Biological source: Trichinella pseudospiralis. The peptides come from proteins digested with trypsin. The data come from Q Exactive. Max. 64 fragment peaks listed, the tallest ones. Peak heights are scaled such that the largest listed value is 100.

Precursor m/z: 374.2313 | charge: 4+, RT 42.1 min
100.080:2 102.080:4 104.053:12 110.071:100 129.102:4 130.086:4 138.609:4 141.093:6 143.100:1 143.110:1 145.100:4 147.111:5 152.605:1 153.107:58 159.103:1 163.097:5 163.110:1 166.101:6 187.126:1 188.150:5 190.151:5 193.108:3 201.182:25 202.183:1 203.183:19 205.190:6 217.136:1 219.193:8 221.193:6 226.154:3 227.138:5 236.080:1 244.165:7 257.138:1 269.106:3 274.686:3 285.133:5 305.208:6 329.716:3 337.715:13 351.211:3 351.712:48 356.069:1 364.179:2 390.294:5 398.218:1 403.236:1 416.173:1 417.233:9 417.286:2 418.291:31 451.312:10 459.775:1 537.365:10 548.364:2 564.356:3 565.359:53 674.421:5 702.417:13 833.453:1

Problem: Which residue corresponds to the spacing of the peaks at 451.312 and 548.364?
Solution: Observed difference: 97.052. Matching residue: proline (P). Residue mass: 97.053.

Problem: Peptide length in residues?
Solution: 7 residues.

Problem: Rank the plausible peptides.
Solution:
1. [iTRAQ8plex]-LFHMLPK[iTRAQ8plex], 99%

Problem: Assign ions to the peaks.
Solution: 110.071 [immonium H], 565.359 [b2], 351.712 [b3++], 418.291 [b1], 702.417 [b3], 104.053 [immonium M], 451.312 [y1], 537.365 [a2], 417.233 [b4++], 305.208 [intact tag], 285.133 [internal FH], 674.421 [a3], 390.294 [a1], 269.106 [internal HM], 274.686 [y2++], 548.364 [y2], 833.453 [b4], 416.173 [internal FHM], 257.138 [internal FH-CO]